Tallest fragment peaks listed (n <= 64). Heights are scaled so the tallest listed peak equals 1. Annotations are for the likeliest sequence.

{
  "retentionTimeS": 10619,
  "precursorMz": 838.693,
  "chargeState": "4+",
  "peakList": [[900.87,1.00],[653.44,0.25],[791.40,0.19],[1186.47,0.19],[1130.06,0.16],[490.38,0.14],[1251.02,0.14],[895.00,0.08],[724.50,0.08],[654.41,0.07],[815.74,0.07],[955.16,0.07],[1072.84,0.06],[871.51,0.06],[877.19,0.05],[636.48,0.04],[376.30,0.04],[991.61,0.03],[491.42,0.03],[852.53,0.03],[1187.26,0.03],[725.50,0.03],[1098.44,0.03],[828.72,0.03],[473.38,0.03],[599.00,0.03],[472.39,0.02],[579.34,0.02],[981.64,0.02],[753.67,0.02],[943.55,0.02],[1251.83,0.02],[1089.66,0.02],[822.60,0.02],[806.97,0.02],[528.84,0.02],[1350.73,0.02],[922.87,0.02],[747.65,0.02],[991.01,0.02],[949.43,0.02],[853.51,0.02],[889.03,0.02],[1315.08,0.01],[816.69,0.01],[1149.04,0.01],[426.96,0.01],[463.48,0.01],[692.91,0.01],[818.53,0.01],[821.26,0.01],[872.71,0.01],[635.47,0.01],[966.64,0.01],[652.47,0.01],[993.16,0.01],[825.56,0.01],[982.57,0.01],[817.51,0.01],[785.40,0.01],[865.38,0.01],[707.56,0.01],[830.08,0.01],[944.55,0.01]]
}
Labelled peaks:
- y1 +K(tmt), 376.30
- y2 +N, 490.38
- y3 +Y, 653.44
- y4 +A, 724.50
- y5 +Q, 852.53
- y6 +E, 981.64
- b7, 943.55
- b9^2 +LT, 579.34
- b14^2, 815.74
- b18^2, 1072.84
- b19^2 +N, 1130.06
- b20^2 +L, 1186.47
- b21^2 +E, 1251.02
- b23^3 +QA, 900.87
- y2-NH3, 473.38
- y3-NH3, 636.48
- y3 isotope, 654.41
- y4 isotope, 725.50
- y5 isotope, 853.51
- b7 isotope, 944.55
- y6 isotope, 982.57
Proposed peptide: (tmt)-ELPGSTELTGSTNLITHYNLEQAYNK(tmt)
Confidence in the match: 99%
PTMs: a TMT 6/10/11-plex tag on the N-terminus and a TMT 6/10/11-plex tag on K26; Formula: C142[13C]8H237N35[15N]2O49; Share of listed intensity explained: 69%; Cleavages seen: 11 of 25; Observed mass: 3350.743 Da

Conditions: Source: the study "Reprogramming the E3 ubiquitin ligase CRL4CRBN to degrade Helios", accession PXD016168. The sample derives from Homo sapiens. The sample: run type: fraction series; strain: Jurkat; material: cells; health: T-cell acute lymphoblastic leukemia cell line; time: 4 hours; tmt channels: vehicle (DMSO) x3, ALV1 1 µM, ALV2 1 µM; fraction: 13. The digestion used trypsin. The mass spectrometer used was Orbitrap Fusion Lumos, with CID as the fragmentation method. Low-resolution MS/MS; allow 0.5 m/z on fragment masses.